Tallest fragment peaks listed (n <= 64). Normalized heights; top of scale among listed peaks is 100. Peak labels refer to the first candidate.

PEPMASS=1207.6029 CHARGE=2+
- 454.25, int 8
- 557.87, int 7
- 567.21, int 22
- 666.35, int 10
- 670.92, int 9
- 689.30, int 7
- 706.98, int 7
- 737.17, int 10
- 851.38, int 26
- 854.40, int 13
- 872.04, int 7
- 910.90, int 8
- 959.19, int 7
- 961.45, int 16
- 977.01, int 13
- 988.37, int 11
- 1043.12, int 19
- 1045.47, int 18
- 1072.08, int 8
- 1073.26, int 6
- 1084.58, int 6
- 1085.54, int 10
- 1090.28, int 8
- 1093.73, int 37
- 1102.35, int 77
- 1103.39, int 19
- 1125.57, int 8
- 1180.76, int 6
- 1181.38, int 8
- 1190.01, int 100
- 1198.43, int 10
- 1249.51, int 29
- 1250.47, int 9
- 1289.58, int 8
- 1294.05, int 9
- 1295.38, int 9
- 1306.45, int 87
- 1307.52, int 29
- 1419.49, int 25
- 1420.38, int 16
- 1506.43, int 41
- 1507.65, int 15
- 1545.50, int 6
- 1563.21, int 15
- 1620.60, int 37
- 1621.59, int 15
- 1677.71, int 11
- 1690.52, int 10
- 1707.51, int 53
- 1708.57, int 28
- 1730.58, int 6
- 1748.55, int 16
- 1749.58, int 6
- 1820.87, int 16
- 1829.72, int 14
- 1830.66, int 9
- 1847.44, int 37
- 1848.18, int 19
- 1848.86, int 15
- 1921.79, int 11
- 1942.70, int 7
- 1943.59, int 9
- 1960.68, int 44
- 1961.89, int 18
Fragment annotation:
mz,ion
454.25,y3+ +C(cam)FK
567.21,y4+ +L
666.35,y5+ +V
737.17,y6+ +A
851.38,y7+ +N
988.37,y8+ +H
1045.47,y9+ +G
1102.35,y10+ +G
1249.51,y11+ +F
1306.45,y12+ +G
1419.49,y13+ +L
1506.43,y14+ +S
1620.60,y15+ +N
1707.51,y16+ +S
854.40,y16++
1820.87,y17+ +L
910.90,y17++
1921.79,y18+ +T
961.45,y18++
1043.12,y19++ +Y
1093.73,y20++ +T
706.98,b6+
1677.71,b16+
1748.55,b17+ +A
1847.44,b18+ +V
1960.68,b19+ +L
689.30,b6-H2O+
1090.28,b10-H2O+
1295.38,b12-NH3+
1545.50,b15-H2O+
1730.58,b17-H2O+
1829.72,b18-H2O+
1942.70,b19-H2O+
1198.43,parent-H2O++
1103.39,y10+ iso1
1250.47,y11+ iso1
1307.52,y12+ iso1
1420.38,y13+ iso1
1621.59,y15+ iso1
1708.57,y16+ iso1
1749.58,b17+ iso1
Candidate peptides:
- EVTYTLSNSLGFGGHNAVLC(cam)FK, 0.99
Molecular formula: C108H164N28O33S
Calculated mass: 2413.1736 Da
Bonds covered: 18 of 21
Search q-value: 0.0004
Neutral mass: 2413.191 Da
Order taken from the database: E1-V2, C20-K22

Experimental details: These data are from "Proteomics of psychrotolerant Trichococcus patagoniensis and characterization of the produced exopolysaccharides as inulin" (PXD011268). The sample derives from Trichococcus patagoniensis. Cells lysed by French press; 40 µg protein run briefly on SDS gel, Coomassie stained, reduced and carbamidomethylated, cut into 4 slices, in-gel trypsin digestion; nanoLC–LTQ-Orbitrap XL MS/MS. Recorded for this sample: strain: DSM 18806T; material: cells; treatment: growth at 30 °C; extract: French press lysate, in-gel tryptic digest; fraction: gel slice b. Enzyme used for proteolysis: trypsin. Tandem mass spectra were obtained by CID. Expect fragment mass errors of up to 0.5 m/z.